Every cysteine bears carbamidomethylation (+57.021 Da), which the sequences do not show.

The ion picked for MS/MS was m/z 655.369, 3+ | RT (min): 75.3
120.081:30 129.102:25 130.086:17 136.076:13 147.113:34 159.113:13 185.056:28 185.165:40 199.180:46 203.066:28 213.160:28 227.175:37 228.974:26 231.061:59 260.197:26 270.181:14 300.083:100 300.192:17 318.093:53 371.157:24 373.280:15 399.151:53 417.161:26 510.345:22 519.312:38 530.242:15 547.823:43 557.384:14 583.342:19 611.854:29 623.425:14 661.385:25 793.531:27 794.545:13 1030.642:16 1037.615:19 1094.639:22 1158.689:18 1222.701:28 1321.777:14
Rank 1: DDSVLIVGAGPM[+15.9949]GLLHLLK
Certainty: 99%
Monoisotopic mass: 1963.0812 Da
Explained intensity: 84%
Bonds covered: 15 of 18
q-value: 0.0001
Peak annotations: 129.102 -> y(1)-18; 130.086 -> y(1)-17; 147.113 -> y(1); 185.165 -> int VL-28; 199.180 -> int LI-28; 203.066 -> a(2); 213.160 -> int VL; 227.175 -> int LI; 231.061 -> b(2); 260.197 -> y(2); 270.181 -> int IVG; 300.083 -> b(3)-18; 300.192 -> int SVL; 318.093 -> b(3); 373.280 -> y(3); 399.151 -> b(4)-18; 417.161 -> b(4); 510.345 -> y(4); 519.312 -> y(9)^2; 530.242 -> b(5); 547.823 -> y(10)^2; 583.342 -> y(11)^2; 611.854 -> y(12)^2; 623.425 -> y(5); 661.385 -> y(13)^2; 793.531 -> y(7); 1030.642 -> y(10)-64; 1037.615 -> y(9); 1094.639 -> y(10); 1222.701 -> y(12); 1321.777 -> y(13)

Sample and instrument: The sample: organism: Metallosphaera javensis; material: whole cells; treatment: none (host monoculture). Protein cleavage by trypsin. MS2 spectra: HCD, acquired on Orbitrap Exploris 480.